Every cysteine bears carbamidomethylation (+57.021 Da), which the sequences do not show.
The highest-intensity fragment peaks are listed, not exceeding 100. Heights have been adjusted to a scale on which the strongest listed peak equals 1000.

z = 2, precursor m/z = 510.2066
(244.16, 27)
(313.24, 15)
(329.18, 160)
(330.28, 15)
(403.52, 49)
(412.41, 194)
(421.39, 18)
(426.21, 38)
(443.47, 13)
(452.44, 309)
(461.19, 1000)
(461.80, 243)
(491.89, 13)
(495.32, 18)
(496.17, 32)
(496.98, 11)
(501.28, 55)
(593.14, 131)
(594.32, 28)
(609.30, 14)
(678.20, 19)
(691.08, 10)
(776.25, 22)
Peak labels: y3 (329.18); y6 (776.25); b2 (244.16); y6-H3PO4 (678.20); b3-H3PO4 (313.24); b4-H3PO4 (426.21); b5-H3PO4 (593.14); precursor-H3PO4 2+ (461.19); precursor-H2O 2+ (501.28); b5-H3PO4 isotope (594.32)
Peptide: RSS[+79.9663]LS[+79.9663]PGR
Certainty: very likely
Chemical formula: C34H64N14O18P2 | Mass error: -1.2 ppm | Share of listed intensity explained: 61% | Bonds covered: 2 of 7 | Protein match: Probable ATP-dependent RNA helicase DDX23 (Ddx23, D3Z0M9) | Position in protein: 104-111 | Order not fixed by the main ion series: R1-S2, S3-S5, P6-R8

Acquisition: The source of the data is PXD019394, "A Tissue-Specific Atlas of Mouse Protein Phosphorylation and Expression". Organism: Mus musculus. Experimental condition: run type: fraction series; material: testis; extract: phosphopeptides, SCX-IMAC enrichment; fraction: 7. The protease used was trypsin. Acquisition: CID on LTQ Orbitrap. Fragment masses are of low resolution, good to about 0.5 m/z.